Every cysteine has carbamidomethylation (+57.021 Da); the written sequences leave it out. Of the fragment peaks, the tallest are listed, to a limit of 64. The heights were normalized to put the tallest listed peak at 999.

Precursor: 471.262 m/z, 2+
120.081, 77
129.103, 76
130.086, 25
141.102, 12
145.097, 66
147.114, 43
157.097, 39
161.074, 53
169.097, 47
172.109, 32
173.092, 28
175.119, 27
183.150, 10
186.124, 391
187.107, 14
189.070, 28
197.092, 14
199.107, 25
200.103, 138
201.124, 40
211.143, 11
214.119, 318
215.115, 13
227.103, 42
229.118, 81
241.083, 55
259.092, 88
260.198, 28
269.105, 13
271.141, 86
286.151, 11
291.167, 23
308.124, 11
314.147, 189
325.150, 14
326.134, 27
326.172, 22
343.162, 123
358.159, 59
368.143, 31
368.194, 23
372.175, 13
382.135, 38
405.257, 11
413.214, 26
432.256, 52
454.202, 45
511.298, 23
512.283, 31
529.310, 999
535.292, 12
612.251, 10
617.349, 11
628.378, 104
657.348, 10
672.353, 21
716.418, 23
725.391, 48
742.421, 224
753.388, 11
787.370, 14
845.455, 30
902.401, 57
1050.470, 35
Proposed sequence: (carb)-GVNVPSLGR, 85% / another sequence or form, 15%
PTMs: carbamylation on the N-terminus; Formula: C39H68N14O13; Theoretical neutral mass: 940.5090 Da; Explained intensity: 62%; Bonds covered: 5 of 8; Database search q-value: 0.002; Observed mass: 940.509 Da; Stretches of unproven order: G1-V2, S6-G8
Matched peaks:
120.081, 77 (n/a)
129.103, 76 (n/a)
130.086, 25 (n/a)
141.102, 12 (n/a)
145.097, 66 (n/a)
147.114, 43 (n/a)
157.097, 39 (n/a)
161.074, 53 (n/a)
169.097, 47 (n/a)
172.109, 32 (a2)
173.092, 28 (n/a)
175.119, 27 (y1)
183.150, 10 (n/a)
186.124, 391 (int. VN-CO)
187.107, 14 (n/a)
189.070, 28 (n/a)
197.092, 14 (n/a)
199.107, 25 (n/a)
200.103, 138 (b2)
201.124, 40 (int. SL)
211.143, 11 (n/a)
214.119, 318 (int. VN)
215.115, 13 (y2-NH3)
227.103, 42 (n/a)
229.118, 81 (n/a)
241.083, 55 (n/a)
259.092, 88 (n/a)
260.198, 28 (n/a)
269.105, 13 (n/a)
271.141, 86 (n/a)
286.151, 11 (a3)
291.167, 23 (n/a)
308.124, 11 (n/a)
314.147, 189 (b3)
325.150, 14 (n/a)
326.134, 27 (n/a)
326.172, 22 (n/a)
343.162, 123 (n/a)
358.159, 59 (n/a)
368.143, 31 (n/a)
368.194, 23 (n/a)
372.175, 13 (n/a)
382.135, 38 (n/a)
405.257, 11 (n/a)
413.214, 26 (b4)
432.256, 52 (y4)
454.202, 45 (n/a)
511.298, 23 (y5-H2O)
512.283, 31 (y5-NH3)
529.310, 999 (y5)
535.292, 12 (n/a)
612.251, 10 (n/a)
617.349, 11 (n/a)
628.378, 104 (y6)
657.348, 10 (n/a)
672.353, 21 (n/a)
716.418, 23 (n/a)
725.391, 48 (y7-NH3)
742.421, 224 (y7)
753.388, 11 (n/a)
787.370, 14 (n/a)
845.455, 30 (n/a)
902.401, 57 (n/a)
1050.470, 35 (n/a)

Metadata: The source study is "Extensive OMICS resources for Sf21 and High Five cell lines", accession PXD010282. Species in the dataset: Spodoptera frugiperda and Trichoplusia ni. Conditions of this sample: strain: High Five; material: cells; extract: tryptic peptides, high pH reversed-phase prefractionated; method: MaxQuant Andromeda peak list, HCD FTMS. The protein sample was treated with trypsin for digestion. Fragments with a clear isotope pattern were recalculated as singly charged ions.